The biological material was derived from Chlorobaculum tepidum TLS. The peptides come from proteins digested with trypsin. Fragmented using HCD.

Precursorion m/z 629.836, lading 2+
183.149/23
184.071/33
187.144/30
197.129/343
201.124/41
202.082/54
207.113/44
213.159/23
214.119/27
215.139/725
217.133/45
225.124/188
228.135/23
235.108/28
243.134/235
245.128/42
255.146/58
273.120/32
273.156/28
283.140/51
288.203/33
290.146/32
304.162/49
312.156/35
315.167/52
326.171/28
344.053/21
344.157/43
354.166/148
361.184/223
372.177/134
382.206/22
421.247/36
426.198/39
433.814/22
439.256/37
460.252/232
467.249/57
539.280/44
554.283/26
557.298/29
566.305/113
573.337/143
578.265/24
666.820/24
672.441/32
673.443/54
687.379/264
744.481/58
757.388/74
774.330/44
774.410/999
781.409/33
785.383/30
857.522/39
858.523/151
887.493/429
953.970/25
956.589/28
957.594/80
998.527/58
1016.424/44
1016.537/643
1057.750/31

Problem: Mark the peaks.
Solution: y2 = 290.15; y3 = 361.18; y4 = 460.25; y5 = 573.34; y6 = 687.38; y7 = 774.41; y8 = 887.49; y9 = 1016.54; b2 = 243.13; b3 = 372.18; y2-NH3 = 273.12; y3-NH3 = 344.16; y7-NH3 = 757.39; y9-H2O = 998.53; b2-H2O = 225.12; b3-H2O = 354.17; b4-H2O = 467.25; b5-H2O = 554.28; b7-H2O = 781.41; a2 = 215.14; int SN-H2O = 184.07; int IS = 201.12; int SN = 202.08; int LV = 213.16; int NL = 228.14; int ISN = 315.17

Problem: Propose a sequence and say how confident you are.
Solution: EIEISNLVADR (secure)

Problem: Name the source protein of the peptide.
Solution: Aspartate carbamoyltransferase catalytic subunit (pyrB, Q8KBI7), residues 266 to 276.